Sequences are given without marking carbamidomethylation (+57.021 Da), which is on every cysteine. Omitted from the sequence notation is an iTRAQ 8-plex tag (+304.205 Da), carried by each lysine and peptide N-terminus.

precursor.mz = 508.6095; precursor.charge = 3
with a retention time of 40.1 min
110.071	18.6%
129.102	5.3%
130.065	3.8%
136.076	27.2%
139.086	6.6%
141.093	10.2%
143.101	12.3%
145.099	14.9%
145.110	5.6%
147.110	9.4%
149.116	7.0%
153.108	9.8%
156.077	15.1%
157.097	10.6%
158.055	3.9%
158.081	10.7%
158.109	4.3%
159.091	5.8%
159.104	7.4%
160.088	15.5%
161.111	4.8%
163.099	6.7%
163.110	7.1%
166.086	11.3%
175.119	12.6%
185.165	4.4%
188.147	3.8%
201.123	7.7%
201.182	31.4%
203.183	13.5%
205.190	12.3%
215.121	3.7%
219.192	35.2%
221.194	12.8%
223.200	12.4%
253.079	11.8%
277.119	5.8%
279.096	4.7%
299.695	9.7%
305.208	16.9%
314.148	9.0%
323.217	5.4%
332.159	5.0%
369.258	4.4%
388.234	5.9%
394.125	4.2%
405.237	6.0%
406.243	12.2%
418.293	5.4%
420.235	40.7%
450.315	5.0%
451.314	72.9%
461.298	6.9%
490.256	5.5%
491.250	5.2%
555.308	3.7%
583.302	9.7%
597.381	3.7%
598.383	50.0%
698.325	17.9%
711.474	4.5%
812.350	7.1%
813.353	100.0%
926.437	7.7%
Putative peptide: DYDDIFK - 0.98
PTMs: only the fixed ones
Chemical formula: C56[13C]14H106N14[15N]2O21
Calculated mass: 1522.8129 Da
Precursor error: -4.1 ppm
Share of listed intensity explained: 45%
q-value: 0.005
Protein match: phytanoyl-CoA dioxygenase (C7M84_004696, A0A423UAY7)
Location: 34-40
Measured neutral mass: 1522.807 Da
Peaks accounted for: Imm-Y = 136.08; internal YD = 279.10; y2^2+ = 299.70; intact tag = 305.21; internal YDD = 394.13; y4-17^2+ = 405.24; b1 = 420.24; y1 = 451.31; a2 = 555.31; b2 = 583.30; y2 = 598.38; b3 = 698.33; y3 = 711.47; b4 = 813.35; b5 = 926.44

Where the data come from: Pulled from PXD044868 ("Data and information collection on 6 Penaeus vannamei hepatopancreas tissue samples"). The analysed material came from Penaeus vannamei. Conditions of this sample: material: hepatopancreas; treatment: white spot syndrome virus infection; time: 12 h post infection. Digest: trypsin. Which instrument? Q Exactive HF.